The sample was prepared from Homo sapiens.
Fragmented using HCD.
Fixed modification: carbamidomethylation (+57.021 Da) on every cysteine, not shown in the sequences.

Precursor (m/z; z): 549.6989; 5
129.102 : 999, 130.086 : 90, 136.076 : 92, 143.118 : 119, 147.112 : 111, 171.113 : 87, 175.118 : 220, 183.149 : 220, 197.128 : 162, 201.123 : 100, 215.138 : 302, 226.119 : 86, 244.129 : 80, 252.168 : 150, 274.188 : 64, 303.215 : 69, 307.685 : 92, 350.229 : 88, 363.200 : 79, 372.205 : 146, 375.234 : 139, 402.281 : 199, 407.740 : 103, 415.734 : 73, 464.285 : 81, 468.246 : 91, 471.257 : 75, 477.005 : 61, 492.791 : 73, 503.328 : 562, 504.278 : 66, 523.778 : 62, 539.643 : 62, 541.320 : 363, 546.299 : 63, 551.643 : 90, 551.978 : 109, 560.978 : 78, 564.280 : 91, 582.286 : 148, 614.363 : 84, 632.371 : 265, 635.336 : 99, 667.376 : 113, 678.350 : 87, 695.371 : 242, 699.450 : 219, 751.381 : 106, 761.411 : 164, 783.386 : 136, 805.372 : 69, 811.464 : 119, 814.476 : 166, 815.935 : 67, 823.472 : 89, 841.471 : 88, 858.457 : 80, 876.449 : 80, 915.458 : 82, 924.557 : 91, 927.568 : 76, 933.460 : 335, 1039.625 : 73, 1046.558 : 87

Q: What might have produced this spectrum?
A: ELDKNLKPIKPM[+15.9949]QFLGDEETVRK [99%]

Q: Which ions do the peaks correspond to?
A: 147.112 y1; 303.215 y2; 402.281 y3; 503.328 y4; 252.168 y4^2; 632.371 y5; 761.411 y6; 876.449 y7; 933.460 y8; 1046.558 y9; 523.778 y9^2; 783.386 y13^2; 635.336 y16^3; 841.471 b7; 129.102 y1-H2O; 130.086 y1-NH3; 614.363 y5-H2O; 307.685 y5-H2O^2; 372.205 y6-H2O^2; 915.458 y8-H2O; 751.381 y13-CH4SO^2; 468.246 b4-H2O; 582.286 b5-H2O; 695.371 b6-H2O; 823.472 b7-H2O; 215.138 a2; 546.299 precursor-NH3^5; 143.118 internal LG-CO; 171.113 internal LG; 201.123 internal TV; 244.129 internal DK; 471.257 internal LDKN

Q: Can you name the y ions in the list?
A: y1, y2, y3, y4, y5, y6, y7, y8, y9, y13 and y16.

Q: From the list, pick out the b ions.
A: b7.

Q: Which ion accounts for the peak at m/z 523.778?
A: The peak at m/z 523.778 is assigned to y9^2, which represents the last 9 residues (LGDEETVRK), charge 2+.